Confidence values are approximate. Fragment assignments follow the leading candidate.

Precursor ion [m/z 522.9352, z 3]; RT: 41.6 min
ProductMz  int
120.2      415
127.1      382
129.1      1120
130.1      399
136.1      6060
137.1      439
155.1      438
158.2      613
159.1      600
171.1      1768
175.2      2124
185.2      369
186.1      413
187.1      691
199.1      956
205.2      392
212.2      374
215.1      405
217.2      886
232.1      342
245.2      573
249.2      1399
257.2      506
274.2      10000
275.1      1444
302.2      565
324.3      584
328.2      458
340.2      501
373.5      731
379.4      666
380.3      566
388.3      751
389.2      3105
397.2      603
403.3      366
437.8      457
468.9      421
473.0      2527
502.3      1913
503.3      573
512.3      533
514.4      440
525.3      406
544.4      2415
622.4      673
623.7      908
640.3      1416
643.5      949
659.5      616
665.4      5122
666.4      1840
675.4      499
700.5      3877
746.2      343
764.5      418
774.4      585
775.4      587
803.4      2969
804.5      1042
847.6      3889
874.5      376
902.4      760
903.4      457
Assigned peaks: y2 274.2 | immonium Y 136.1 | y5 665.4 | y3 389.2 | b8 803.4 | y1 175.2 | y4 502.3 | y5 isotope 666.4 | b7 640.3 | b2 129.1 | b8 isotope 804.5 | b9 902.4 | b5 397.2 | y4 isotope 503.3 | y2-NH3 257.2 | b9 isotope 903.4 | y6 764.5 | b3 186.1 | b6 525.3
Sequence: GAGPNKDYVYIDVR
Certainty: high
PTMs: none
Molecular formula: C70H107N19O22
Error: -0.0 ppm
Matched intensity: 52%
Taxon: Mycolicibacterium smegmatis
Neutral mass: 1565.784 Da
Residues whose order the peaks leave open: G1-A2, P4-N5

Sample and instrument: Sample source (organism): Mycolicibacterium smegmatis. Conditions of this sample: material: whole cells; medium: Middlebrook 7H9; time: mid-exponential phase (OD600 0.8); genotype: wild type. Enzyme: trypsin. Note that the instrument was Orbitrap Fusion. Fragment masses are of low resolution, good to about 0.5 m/z.